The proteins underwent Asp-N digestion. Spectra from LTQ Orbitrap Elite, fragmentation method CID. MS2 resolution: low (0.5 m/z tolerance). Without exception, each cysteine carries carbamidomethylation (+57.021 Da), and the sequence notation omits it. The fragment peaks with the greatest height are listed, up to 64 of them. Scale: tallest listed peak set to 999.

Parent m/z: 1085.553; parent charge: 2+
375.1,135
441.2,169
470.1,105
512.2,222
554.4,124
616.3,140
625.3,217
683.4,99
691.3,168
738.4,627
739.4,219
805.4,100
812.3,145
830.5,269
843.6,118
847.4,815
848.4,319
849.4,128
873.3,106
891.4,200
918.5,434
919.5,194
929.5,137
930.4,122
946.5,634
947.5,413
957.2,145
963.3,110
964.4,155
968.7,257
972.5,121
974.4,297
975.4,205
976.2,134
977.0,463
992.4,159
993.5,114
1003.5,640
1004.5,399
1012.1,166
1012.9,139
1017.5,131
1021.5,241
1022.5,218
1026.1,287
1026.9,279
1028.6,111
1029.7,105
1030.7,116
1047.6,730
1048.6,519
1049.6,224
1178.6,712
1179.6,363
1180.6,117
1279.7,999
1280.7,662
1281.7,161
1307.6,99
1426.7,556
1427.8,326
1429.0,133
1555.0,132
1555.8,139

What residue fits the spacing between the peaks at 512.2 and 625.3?
Delta = 113.1; match: leucine or isoleucine (L/I) (residue mass 113.1).

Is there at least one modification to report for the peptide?
No, there is none to report.

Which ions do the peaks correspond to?
y3 375.1; y4 512.2; b5 616.3; y5 625.3; y6 738.4; y6 13C 739.4; b7-18 873.3; b7 891.4; a8 964.4; b8-18 974.4; b8 992.4; b8 13C 993.5; b17^2 1026.1; y10 1178.6; y10 13C 1179.6; y11 1279.7; y11 13C 1280.7; y12 1426.7; y12 13C 1427.8; y13 1555.0; y13 13C 1555.8

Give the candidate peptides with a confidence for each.
DELEEQFTIPTELLHRVT
P(correct): 0.99

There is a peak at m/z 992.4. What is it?
Ion b8 is the peak at m/z 992.4: the first 8 residues (DELEEQFT), charge 1+.

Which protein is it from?
Hexokinase-1 (hxk1, Q09756), residues 32 to 49.

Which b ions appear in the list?
b5, b7, b8 and b17.